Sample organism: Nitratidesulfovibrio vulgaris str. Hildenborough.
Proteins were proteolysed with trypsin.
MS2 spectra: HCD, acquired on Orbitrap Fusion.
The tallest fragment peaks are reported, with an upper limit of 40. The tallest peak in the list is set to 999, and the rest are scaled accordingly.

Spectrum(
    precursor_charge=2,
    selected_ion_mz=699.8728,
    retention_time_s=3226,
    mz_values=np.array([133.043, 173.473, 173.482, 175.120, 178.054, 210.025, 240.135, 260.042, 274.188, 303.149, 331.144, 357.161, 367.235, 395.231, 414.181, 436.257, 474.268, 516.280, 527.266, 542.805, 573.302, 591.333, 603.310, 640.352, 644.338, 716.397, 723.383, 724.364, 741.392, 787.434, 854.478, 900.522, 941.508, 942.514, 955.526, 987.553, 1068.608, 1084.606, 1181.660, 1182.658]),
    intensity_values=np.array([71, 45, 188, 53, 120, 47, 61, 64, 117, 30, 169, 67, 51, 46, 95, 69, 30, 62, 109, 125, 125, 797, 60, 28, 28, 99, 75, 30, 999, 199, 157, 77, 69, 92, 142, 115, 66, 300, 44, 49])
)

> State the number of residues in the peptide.
Length: 14 residues.

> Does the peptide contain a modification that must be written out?
Yes (carbamidomethylation on C3).

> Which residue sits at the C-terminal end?
Residue: lysine (K).

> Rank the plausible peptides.
LGC[+57.0215]LTIPAGPGNTK - 99%

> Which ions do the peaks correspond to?
516.28 y5
573.30 y6
644.34 y7
741.39 y8
854.48 y9
955.53 y10
1068.61 y11
331.14 b3
723.38 y8-H2O
724.36 y8-NH3
527.27 b5-H2O
640.35 b6-H2O
303.15 a3
133.04 imm C(cam)